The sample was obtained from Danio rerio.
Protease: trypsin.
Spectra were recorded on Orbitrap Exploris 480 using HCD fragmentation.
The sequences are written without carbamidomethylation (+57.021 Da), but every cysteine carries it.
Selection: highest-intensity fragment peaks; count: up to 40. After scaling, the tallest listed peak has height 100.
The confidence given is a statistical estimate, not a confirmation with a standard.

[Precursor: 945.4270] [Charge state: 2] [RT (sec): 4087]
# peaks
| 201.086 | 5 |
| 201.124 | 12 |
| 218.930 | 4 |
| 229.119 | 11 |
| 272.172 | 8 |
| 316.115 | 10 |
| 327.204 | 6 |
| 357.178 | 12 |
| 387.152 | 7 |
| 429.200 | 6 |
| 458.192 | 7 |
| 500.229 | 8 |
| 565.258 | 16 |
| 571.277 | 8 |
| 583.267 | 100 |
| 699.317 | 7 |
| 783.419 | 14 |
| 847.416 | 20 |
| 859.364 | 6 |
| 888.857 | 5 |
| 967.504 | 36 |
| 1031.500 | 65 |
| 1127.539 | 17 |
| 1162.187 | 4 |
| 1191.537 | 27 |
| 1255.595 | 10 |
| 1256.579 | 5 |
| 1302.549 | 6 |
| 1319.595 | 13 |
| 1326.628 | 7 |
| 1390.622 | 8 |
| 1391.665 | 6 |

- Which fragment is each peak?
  {"201.086": "internal EA", "201.124": "a2", "229.119": "b2", "272.172": "y2", "316.115": "internal DEA", "387.152": "internal DEAA", "429.200": "b4", "500.229": "b5", "571.277": "b6", "783.419": "y7-CH4SO", "847.416": "y7", "859.364": "b8", "967.504": "y9-CH4SO", "1031.500": "y9", "1127.539": "y10-CH4SO", "1191.537": "y10", "1255.595": "y11-CH4SO", "1302.549": "y11-NH3", "1319.595": "y11", "1326.628": "y12-CH4SO", "1390.622": "y12"}

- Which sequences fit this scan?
  LDEAAAQCPSPPSFM(ox)PR 90%